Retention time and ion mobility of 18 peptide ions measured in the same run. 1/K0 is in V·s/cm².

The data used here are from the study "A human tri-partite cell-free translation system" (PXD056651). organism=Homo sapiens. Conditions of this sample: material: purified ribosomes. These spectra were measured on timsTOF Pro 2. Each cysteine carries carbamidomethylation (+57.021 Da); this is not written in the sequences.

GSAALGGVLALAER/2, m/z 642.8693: 82.2 min, 1/K0 1.015
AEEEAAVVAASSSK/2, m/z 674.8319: 28.6 min, 1/K0 1.009
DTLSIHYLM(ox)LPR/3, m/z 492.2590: 77.7 min, 1/K0 0.783
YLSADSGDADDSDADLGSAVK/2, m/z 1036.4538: 51.3 min, 1/K0 1.158
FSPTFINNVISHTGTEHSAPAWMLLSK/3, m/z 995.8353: 100.4 min, 1/K0 1.112
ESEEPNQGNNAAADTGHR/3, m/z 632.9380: 10.2 min, 1/K0 0.868
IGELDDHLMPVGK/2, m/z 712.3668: 60.8 min, 1/K0 0.997
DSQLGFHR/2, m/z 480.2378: 23.9 min, 1/K0 0.803
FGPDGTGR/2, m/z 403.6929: 17.9 min, 1/K0 0.725
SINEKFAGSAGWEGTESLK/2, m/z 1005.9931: 70.0 min, 1/K0 1.145
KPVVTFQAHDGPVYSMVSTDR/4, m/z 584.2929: 59.8 min, 1/K0 0.892
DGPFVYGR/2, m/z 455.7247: 44.5 min, 1/K0 0.780
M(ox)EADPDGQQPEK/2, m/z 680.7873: 10.9 min, 1/K0 0.920
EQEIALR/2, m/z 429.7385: 31.5 min, 1/K0 0.792
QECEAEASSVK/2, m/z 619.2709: 12.0 min, 1/K0 0.910
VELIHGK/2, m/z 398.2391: 18.2 min, 1/K0 0.764
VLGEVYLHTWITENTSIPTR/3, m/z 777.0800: 90.6 min, 1/K0 1.003
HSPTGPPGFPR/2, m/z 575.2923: 31.0 min, 1/K0 0.878